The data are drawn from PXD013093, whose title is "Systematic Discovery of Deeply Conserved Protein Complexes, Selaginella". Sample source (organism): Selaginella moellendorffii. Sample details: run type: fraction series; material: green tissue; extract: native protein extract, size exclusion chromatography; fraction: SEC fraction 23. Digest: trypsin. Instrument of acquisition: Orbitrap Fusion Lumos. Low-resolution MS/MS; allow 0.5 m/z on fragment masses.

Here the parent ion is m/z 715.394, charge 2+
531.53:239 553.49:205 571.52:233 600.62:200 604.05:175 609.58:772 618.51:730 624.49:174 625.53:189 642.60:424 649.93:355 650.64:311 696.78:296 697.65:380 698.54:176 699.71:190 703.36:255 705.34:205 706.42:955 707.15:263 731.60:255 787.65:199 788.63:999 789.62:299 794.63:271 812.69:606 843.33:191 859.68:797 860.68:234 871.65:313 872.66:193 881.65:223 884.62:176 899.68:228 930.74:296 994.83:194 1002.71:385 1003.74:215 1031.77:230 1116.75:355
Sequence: VLWTAAGLSLDQR (confident, 99%)
Mods: none | Theoretical neutral mass: 1428.7725 Da | Measured neutral mass: 1428.773 Da | Residues the ladder does not order: V1-L2, L10-R13
Ion assignments: 531.53 = y4, 618.51 = y5, 731.60 = y6, 788.63 = y7, 859.68 = y8, 930.74 = y9, 1031.77 = y10, 609.58 = y11²⁺, 571.52 = b5, 642.60 = b6, 699.71 = b7, 812.69 = b8, 899.68 = b9, 553.49 = b5-H2O, 624.49 = b6-H2O, 794.63 = b8-H2O, 881.65 = b9-H2O, 994.83 = b10-H2O, 706.42 = prec-H2O²⁺, 789.62 = y7 13C, 860.68 = y8 13C